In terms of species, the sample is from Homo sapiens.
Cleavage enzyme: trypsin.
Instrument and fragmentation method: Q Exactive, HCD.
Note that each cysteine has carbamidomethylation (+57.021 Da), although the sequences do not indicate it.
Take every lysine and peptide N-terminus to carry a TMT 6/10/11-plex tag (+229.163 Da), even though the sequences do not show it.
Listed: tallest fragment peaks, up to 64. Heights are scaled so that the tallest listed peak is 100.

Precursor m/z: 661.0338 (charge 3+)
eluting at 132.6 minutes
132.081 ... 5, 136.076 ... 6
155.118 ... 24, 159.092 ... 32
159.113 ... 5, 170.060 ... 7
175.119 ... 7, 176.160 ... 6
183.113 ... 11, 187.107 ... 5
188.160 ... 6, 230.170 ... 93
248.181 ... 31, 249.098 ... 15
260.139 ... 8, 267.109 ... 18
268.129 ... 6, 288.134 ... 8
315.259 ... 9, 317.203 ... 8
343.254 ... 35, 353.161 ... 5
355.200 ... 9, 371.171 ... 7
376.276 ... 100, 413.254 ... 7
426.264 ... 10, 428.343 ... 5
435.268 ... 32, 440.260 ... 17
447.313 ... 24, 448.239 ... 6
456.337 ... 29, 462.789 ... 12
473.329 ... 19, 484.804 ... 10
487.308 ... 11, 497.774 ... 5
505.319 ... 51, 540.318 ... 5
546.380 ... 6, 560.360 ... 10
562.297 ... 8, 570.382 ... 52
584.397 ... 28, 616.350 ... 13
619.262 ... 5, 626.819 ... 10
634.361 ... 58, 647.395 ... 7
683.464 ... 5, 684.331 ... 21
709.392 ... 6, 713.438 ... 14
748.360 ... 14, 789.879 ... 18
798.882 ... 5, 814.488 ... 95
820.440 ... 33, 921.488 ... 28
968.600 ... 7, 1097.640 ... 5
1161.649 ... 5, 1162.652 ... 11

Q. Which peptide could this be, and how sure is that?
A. LIQEM[+15.9949]TVTWEEK (0.90)

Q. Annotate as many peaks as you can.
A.
159.092,Imm-W
230.170,tag ion
315.259,a1
343.254,b1
376.276,y1
428.343,a2
456.337,b2
487.308,y2-18
505.319,y2
584.397,b3
616.350,y3-18
634.361,y3
713.438,b4
820.440,y4
921.488,y5
1097.640,b8-64
1161.649,b8

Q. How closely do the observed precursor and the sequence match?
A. The error is +7.7 ppm relative to the theoretical m/z of 661.0287.

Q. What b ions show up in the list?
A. b1, b2, b3, b4 and b8.